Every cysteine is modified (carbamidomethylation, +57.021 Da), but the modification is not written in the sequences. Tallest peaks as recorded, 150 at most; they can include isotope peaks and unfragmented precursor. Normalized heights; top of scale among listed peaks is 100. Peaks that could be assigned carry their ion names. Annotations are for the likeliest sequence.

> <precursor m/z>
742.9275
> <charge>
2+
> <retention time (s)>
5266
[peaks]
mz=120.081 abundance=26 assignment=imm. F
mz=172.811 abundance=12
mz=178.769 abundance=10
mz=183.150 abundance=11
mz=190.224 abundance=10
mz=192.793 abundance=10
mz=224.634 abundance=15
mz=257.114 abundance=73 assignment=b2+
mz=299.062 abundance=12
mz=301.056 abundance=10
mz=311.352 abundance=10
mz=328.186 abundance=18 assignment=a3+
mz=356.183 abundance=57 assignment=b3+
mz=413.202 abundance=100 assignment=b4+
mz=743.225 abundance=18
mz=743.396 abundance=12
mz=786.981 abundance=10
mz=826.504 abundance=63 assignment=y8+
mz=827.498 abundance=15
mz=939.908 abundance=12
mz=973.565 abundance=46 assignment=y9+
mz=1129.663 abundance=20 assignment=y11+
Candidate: [Formyl]-VEVGVFPIGIDAIK - 40%

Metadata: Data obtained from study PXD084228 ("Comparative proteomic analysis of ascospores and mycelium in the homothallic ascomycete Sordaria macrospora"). The origin of the sample is Sordaria macrospora. Sample details: genotype: wild type; medium: SWG medium. Cleavage enzyme: trypsin. Tandem mass spectra were obtained on Q Exactive HF by means of HCD fragmentation.